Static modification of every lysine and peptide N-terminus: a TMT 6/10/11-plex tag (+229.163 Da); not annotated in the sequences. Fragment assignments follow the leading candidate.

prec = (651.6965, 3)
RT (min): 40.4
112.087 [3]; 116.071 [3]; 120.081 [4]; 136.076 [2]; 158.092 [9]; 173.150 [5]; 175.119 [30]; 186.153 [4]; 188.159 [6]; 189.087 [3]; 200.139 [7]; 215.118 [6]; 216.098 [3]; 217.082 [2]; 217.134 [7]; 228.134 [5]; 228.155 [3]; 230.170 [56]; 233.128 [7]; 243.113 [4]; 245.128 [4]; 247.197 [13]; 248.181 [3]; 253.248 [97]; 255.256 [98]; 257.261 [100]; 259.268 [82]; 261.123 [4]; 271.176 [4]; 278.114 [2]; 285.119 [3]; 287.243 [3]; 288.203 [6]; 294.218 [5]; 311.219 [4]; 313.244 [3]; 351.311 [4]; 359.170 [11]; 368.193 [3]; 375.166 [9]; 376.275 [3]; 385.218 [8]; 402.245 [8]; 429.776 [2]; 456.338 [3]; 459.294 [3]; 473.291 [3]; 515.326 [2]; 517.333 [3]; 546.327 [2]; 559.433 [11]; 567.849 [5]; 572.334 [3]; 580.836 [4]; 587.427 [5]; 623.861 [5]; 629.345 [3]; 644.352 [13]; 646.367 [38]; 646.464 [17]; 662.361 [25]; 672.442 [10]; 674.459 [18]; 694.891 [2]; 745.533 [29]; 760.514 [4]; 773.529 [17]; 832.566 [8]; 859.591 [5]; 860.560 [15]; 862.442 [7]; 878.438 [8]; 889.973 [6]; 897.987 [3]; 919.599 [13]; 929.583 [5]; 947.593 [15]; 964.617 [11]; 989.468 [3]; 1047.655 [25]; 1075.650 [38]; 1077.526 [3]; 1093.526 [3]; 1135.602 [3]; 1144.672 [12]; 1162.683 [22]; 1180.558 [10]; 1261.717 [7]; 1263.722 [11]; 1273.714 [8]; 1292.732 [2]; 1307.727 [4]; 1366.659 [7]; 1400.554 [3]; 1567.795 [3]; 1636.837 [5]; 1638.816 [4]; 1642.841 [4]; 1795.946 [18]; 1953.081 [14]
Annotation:
175.119 → y(1)
288.203 → y(2)
402.245 → y(3)
662.361 → y(5)
878.438 → y(7)
1093.526 → y(9)
1180.558 → y(10)
1366.659 → y(12)
587.427 → b(1)
294.218 → b(1)²⁺
674.459 → b(2)
773.529 → b(3)
860.560 → b(4)
947.593 → b(5)
1075.650 → b(6)
1162.683 → b(7)
646.367 → b(8)²⁺
158.092 → y(1)-NH3
271.176 → y(2)-NH3
385.218 → y(3)-NH3
989.468 → y(8)-NH3
929.583 → b(5)-H2O
1144.672 → b(7)-H2O
1273.714 → b(8)-H2O
559.433 → a(1)
646.464 → a(2)
745.533 → a(3)
832.566 → a(4)
919.599 → a(5)
1047.655 → a(6)
1953.081 → prec
375.166 → int(P[Oxidation]FN)
112.087 → immonium R-NH3
120.081 → immonium F
230.170 → cleaved tag
Top hit: KSVSSQSEP[Oxidation]FNLR, leaning

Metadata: Organism: Lathyrus oleraceus subsp. oleraceus. Sample conditions: material: seed protein isolate. Digestion enzyme: trypsin. The peptides were measured on Q Exactive.